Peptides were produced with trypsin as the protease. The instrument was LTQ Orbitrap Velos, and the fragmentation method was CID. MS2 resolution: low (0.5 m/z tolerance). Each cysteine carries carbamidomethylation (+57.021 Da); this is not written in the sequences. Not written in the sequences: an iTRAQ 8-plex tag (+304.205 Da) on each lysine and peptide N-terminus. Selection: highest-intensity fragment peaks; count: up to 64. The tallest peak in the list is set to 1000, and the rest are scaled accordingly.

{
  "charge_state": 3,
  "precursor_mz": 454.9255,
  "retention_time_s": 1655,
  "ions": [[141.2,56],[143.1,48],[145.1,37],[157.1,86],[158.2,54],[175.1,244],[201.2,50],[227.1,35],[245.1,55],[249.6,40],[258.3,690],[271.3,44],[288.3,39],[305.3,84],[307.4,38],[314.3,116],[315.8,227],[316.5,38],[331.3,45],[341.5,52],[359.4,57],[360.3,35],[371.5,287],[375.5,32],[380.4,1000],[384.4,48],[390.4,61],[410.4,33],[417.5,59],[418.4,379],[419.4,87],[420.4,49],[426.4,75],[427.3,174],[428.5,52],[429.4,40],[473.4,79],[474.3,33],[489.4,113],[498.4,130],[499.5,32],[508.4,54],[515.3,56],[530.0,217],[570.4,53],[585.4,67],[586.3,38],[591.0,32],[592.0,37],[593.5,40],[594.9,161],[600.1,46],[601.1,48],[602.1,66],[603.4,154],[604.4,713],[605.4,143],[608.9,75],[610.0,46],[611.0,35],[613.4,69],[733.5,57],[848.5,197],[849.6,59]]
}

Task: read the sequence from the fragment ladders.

The precursor m/z of 454.9255 at charge 3+ translates to a neutral mass of 1361.755 Da.

y ladder from the C-terminus, baseline water + proton = 19.018:
y1 175.1: +156.1 = R
y2 331.3: +156.2 = R
y4 515.3: +184.0 = tentatively A + L/I, or P + S, order unknown
The whole peptide (MH+) lies 847.5 above the last y ion, matching a gap of unknown composition

The b ions, taken from the N-terminus, build up from a proton (1.007):
b1 418.4: +417.4 = L/I with the terminal +304.21
b2 489.4: +71.0 = A
b3 604.4: +115.0 = D
b4 733.5: +129.1 = E
b5 848.5: +115.0 = D

Result: LADED<gap 184.0>RR, incomplete where a mass is shown. L is written for L/I.

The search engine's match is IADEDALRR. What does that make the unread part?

The gap of 184.0 is AL, calculated 184.121.
Whole peptide: calculated 1361.757 Da, measured 1361.755.

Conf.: very high, 99%
Interpreted peaks:
380.4  y6^2
604.4  b3
258.3  y4^2
418.4  b1
175.1  y1
315.8  y5^2
848.5  b5
427.3  y3-NH3
594.9  b8^2
605.4  b3 M+1
498.4  y4-NH3
314.3  y2-NH3
489.4  b2
419.4  b1 M+1
157.1  y1-H2O
473.4  y8^2
390.4  a1
849.6  b5 M+1
733.5  b4
515.3  y4
428.5  y3-NH3 M+1
331.3  y2
499.5  y4-NH3 M+1